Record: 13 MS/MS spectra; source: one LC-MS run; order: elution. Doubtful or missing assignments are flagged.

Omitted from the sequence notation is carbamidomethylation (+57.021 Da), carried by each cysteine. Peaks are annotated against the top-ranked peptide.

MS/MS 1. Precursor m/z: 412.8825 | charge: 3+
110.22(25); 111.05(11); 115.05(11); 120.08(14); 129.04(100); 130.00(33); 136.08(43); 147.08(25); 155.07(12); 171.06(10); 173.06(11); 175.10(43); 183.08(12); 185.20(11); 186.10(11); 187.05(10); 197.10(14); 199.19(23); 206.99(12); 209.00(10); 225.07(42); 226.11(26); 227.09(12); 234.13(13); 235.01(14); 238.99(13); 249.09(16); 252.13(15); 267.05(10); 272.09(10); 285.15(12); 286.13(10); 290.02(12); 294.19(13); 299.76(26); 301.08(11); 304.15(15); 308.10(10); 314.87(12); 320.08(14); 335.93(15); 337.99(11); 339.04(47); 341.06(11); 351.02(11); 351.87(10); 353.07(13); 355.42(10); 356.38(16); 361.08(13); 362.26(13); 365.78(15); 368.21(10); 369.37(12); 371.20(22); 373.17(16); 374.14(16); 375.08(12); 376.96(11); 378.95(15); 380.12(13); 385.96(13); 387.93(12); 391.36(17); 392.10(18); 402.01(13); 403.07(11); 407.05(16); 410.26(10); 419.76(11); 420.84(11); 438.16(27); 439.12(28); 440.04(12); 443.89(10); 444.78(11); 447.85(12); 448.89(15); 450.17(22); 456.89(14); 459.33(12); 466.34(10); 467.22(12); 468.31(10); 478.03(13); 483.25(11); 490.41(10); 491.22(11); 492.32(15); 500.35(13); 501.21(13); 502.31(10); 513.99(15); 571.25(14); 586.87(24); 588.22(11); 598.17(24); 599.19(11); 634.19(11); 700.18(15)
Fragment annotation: 147.08 (y1), 234.13 (y2), 371.20 (y3), 571.25 (y5), 225.07 (b2), 339.04 (b3), 438.16 (b4), 129.04 (y1-H2O), 197.10 (a2)
Possible identities:
1) SHNVVESLHSK: probable, 95%
Intensity explained: 19%
Residues whose order the peaks leave open: S1-H2, V5-E6, S7-L8

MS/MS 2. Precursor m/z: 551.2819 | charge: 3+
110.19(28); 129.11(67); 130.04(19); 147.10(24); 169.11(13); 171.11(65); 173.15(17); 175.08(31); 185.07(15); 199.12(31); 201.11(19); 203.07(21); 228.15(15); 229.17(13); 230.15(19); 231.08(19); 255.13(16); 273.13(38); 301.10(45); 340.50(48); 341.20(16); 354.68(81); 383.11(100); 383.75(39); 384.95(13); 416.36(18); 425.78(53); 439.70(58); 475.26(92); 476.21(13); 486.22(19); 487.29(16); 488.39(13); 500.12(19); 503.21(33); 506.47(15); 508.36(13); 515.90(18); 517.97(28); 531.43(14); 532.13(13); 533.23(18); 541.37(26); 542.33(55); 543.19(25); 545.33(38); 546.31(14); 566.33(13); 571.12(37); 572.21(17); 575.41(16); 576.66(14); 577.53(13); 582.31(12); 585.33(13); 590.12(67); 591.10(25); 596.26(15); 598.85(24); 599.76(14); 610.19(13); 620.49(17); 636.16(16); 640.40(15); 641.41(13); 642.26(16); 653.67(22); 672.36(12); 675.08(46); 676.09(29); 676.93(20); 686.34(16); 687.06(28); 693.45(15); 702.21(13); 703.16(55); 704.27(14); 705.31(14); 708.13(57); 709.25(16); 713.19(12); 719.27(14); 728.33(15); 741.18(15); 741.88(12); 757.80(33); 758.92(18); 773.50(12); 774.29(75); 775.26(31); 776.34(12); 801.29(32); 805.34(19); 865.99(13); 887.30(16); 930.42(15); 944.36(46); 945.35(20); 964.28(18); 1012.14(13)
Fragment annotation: no assignments
Possible identities: unidentified

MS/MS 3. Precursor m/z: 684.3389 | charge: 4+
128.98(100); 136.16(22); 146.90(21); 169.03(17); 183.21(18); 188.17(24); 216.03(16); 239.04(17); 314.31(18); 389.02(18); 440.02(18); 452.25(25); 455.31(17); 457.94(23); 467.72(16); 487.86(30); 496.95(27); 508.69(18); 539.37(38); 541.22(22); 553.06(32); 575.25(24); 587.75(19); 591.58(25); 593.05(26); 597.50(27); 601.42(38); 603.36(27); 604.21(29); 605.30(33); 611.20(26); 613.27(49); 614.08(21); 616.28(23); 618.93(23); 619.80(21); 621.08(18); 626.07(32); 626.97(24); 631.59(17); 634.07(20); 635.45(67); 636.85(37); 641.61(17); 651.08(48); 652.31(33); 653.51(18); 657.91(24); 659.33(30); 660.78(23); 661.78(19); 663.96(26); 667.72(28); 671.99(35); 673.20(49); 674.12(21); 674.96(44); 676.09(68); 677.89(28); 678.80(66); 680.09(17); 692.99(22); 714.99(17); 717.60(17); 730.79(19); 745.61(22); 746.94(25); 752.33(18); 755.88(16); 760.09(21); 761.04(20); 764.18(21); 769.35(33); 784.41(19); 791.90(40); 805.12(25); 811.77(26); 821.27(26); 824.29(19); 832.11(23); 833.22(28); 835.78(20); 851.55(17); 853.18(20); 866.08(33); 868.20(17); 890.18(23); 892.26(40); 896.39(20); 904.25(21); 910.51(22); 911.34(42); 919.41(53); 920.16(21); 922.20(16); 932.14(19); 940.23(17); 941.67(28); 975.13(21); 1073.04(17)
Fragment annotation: no assignments
Possible identities: not identified

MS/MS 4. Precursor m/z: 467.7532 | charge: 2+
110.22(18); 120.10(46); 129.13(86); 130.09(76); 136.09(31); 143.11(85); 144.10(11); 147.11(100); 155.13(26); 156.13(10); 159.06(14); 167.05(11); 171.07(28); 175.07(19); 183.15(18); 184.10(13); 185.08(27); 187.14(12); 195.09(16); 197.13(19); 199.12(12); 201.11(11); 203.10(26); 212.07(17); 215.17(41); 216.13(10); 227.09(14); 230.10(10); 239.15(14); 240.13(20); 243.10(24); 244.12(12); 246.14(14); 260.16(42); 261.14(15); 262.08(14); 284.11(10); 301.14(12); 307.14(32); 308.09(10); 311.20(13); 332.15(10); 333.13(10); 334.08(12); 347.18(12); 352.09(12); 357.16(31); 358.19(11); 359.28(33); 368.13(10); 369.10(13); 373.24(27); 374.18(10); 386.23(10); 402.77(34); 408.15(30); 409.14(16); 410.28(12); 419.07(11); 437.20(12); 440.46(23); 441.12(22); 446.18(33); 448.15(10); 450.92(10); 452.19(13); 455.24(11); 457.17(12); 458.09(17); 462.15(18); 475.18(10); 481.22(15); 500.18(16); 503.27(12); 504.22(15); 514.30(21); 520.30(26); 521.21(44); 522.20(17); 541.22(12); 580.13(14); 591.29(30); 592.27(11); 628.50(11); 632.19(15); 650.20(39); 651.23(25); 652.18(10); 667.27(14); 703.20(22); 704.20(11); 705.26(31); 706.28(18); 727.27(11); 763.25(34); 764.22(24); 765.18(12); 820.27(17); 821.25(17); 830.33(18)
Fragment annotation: no assignments
Possible identities: unassigned

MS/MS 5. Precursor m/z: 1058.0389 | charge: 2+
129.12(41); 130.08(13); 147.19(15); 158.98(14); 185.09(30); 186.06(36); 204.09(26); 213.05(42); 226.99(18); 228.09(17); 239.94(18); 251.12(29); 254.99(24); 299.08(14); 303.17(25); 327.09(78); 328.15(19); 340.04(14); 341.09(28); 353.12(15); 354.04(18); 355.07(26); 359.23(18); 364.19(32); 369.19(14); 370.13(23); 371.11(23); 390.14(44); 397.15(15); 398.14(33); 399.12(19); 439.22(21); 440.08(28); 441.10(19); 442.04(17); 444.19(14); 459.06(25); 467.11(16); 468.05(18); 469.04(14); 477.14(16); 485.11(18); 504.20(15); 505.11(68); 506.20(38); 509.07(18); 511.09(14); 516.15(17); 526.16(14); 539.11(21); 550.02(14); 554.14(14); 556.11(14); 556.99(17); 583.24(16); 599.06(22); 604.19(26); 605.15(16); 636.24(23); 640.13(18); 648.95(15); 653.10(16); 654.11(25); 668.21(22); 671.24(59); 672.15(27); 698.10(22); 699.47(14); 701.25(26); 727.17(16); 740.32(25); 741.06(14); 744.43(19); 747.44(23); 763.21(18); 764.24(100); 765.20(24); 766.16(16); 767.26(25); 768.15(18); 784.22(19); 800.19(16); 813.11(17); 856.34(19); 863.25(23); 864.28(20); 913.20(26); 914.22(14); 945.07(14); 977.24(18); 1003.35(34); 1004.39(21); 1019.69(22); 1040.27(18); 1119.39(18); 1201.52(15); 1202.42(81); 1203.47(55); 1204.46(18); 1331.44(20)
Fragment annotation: no assignments
Possible identities: not identified

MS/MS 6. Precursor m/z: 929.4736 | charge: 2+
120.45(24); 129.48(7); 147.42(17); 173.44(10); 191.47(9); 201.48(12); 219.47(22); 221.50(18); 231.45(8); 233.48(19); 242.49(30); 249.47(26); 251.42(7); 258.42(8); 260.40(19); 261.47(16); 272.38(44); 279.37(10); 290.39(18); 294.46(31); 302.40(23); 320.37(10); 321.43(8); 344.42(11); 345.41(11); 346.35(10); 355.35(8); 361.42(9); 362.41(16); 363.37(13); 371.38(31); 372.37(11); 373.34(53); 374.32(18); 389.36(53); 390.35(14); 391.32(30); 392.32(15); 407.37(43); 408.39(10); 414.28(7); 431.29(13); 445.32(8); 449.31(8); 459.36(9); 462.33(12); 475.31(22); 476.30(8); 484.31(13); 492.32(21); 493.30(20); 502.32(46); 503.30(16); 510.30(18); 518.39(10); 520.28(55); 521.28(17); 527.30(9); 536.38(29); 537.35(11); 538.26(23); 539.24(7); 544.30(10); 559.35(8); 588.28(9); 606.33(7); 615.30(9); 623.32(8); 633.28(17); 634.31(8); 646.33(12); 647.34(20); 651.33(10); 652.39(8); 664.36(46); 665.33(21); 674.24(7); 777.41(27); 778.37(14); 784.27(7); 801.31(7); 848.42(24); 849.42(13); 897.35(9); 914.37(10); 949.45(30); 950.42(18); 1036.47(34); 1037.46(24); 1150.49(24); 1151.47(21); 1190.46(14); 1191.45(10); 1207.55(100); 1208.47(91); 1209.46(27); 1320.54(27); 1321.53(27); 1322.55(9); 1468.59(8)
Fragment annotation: no assignments
Possible identities: no reliable match

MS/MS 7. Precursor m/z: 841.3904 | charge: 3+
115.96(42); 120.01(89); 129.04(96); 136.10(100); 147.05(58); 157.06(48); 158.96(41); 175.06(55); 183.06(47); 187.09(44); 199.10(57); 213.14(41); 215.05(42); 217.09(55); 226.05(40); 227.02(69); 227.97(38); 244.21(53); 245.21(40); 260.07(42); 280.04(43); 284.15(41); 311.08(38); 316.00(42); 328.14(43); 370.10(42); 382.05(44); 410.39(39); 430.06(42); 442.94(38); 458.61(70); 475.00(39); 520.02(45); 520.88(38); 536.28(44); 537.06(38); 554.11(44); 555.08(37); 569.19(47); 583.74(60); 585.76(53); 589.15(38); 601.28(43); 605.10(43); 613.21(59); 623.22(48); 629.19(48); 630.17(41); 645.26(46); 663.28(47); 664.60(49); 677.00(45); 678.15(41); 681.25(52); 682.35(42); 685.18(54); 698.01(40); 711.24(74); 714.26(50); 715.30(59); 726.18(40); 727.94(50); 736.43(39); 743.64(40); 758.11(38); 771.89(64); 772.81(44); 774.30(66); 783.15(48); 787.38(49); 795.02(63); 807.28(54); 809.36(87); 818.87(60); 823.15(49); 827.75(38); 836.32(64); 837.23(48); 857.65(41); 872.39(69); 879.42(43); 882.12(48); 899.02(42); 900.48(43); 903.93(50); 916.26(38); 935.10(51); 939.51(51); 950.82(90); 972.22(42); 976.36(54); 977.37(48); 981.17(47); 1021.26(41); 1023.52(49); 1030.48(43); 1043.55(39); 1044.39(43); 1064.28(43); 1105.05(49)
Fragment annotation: no assignments
Possible identities: none found

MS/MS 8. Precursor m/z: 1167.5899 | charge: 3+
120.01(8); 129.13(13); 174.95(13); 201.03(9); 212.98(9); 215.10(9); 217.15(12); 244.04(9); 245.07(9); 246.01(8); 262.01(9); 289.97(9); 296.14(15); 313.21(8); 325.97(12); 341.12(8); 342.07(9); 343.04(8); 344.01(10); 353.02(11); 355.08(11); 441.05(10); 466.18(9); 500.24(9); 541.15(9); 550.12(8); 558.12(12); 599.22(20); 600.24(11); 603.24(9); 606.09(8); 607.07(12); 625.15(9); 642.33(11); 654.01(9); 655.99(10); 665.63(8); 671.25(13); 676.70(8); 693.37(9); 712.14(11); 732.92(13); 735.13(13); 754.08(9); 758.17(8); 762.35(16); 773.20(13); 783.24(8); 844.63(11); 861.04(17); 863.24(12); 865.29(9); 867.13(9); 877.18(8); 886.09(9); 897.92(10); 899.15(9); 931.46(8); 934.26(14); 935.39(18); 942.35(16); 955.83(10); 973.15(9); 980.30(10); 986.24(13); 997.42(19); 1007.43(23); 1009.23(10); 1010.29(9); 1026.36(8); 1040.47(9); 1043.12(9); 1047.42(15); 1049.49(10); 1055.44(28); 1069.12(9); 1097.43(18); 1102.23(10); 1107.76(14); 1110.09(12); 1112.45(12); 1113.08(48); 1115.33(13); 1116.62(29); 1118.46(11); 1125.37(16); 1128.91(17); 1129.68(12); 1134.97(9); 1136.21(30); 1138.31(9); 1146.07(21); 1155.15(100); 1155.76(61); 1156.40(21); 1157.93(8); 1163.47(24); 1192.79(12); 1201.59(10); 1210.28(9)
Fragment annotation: 174.95 (y1), 289.97 (y2), 606.09 (y5), 735.13 (y6), 863.24 (y7), 934.26 (y8), 1047.42 (y9), 1007.43 (y18^2), 1155.15 (y21^2), 599.22 (b5), 341.12 (b3-NH3), 201.03 (a2), 1146.07 (b22^2 or y21-H2O^2)
Possible identities:
1) EVEQLINGLPVPPTPYSLGNTAYLAQETSQDR: probable, 90%
Intensity explained: 19%
From protein: Mediator of RNA polymerase II transcription subunit 27 (MED27, Q9VNG0)
Residues whose order the peaks leave open: E1-L5, I6-V11, P12-T14, P15-Y23, T28-Q30

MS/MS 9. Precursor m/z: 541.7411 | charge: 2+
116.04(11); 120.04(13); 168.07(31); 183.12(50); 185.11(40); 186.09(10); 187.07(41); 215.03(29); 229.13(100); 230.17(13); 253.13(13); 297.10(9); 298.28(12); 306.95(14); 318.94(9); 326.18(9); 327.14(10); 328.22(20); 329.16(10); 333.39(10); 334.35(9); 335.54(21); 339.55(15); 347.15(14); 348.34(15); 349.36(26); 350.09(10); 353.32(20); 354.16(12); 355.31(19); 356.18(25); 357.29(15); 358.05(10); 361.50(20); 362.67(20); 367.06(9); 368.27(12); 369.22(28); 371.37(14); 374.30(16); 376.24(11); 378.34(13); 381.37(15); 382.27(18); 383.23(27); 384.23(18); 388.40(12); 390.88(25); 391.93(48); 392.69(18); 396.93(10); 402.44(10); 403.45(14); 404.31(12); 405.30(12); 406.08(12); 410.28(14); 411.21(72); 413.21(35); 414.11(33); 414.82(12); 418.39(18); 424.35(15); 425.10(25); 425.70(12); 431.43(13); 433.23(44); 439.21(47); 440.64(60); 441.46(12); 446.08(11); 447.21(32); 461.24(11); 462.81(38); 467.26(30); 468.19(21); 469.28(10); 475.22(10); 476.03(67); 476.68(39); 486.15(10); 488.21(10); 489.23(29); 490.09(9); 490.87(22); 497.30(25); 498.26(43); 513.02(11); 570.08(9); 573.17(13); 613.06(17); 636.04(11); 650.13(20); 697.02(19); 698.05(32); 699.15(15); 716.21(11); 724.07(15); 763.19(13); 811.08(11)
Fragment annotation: no assignments
Possible identities: not identified

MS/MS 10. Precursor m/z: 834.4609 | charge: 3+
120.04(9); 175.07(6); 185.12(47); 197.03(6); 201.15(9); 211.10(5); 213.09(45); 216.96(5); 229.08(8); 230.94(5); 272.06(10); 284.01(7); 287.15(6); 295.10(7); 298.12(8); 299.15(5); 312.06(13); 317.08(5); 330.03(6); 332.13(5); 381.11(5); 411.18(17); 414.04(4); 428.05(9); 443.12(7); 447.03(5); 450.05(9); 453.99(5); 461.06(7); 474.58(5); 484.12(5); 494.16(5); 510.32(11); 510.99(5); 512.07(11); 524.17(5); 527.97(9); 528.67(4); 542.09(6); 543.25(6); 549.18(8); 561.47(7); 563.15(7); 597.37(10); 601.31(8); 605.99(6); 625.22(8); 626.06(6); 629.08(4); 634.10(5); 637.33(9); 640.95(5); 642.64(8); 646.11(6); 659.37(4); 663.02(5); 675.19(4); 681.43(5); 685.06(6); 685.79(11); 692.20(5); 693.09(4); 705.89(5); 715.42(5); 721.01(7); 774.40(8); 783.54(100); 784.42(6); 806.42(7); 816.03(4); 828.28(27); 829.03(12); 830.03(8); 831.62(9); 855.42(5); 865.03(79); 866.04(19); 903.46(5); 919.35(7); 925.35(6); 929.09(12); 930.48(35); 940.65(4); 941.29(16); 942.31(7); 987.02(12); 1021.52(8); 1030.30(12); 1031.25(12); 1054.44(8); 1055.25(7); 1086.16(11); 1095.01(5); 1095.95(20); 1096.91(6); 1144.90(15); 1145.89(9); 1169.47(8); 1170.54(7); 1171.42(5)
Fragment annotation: no assignments
Possible identities: no peptide assigned

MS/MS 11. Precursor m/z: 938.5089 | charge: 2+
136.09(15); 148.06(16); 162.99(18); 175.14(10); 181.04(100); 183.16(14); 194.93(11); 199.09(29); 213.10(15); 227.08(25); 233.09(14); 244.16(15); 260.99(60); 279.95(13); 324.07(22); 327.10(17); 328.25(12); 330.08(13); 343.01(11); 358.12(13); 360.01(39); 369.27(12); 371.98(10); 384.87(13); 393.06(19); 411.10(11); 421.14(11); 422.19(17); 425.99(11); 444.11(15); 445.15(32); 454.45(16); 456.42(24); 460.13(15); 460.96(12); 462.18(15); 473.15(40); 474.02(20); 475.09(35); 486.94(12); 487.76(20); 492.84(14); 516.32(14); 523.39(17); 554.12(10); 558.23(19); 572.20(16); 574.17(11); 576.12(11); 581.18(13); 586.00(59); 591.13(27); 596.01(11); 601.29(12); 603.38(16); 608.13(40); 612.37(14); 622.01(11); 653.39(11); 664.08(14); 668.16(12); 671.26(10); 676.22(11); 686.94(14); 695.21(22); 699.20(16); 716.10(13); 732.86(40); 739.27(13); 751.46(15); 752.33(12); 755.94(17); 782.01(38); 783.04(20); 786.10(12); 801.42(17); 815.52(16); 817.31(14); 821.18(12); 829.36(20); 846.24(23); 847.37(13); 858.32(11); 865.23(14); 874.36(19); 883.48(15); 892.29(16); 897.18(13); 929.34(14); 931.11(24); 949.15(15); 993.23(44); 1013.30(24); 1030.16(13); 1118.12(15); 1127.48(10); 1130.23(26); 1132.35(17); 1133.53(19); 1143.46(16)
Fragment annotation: no assignments
Possible identities: unknown

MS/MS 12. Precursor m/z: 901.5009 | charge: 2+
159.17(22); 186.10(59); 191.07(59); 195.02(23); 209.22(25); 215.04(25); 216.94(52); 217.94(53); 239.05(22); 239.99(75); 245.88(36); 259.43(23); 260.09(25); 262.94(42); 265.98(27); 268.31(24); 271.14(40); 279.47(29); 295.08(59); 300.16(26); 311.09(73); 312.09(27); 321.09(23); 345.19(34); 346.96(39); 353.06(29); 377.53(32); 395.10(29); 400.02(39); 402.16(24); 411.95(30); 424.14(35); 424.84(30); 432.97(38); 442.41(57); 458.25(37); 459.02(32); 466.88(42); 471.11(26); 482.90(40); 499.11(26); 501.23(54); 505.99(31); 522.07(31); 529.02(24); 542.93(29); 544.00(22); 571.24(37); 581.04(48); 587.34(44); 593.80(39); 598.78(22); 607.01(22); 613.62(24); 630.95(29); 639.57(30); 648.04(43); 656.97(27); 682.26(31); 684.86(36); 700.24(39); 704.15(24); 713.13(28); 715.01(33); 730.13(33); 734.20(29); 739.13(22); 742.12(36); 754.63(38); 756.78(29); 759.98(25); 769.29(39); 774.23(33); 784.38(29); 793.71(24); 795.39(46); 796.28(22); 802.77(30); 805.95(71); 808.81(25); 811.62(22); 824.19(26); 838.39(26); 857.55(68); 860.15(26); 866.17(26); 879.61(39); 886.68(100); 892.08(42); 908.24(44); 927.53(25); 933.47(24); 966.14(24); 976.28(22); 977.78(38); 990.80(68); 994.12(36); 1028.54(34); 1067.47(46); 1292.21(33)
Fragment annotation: no assignments
Possible identities: no confident match

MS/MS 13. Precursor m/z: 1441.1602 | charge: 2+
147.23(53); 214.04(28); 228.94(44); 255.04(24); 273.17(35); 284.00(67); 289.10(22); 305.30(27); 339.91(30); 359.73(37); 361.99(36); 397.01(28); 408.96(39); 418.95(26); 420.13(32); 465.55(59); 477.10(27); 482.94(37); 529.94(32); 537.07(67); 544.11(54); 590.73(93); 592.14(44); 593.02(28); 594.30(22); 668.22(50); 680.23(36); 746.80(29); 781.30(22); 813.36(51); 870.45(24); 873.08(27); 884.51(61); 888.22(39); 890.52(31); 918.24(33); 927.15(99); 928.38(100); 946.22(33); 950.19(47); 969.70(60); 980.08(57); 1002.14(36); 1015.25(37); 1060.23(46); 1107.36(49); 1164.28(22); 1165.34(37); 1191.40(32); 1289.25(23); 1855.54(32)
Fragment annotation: no assignments
Possible identities: unidentified

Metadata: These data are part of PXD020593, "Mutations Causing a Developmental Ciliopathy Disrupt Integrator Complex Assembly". Species in the dataset: Drosophila melanogaster and Homo sapiens. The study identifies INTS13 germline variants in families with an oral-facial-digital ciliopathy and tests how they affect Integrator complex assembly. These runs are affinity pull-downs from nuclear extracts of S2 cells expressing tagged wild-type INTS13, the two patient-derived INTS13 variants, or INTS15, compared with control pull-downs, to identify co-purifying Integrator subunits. Digestion protease: trypsin. Instrument: Orbitrap Fusion. MS2 resolution: low (0.5 m/z tolerance).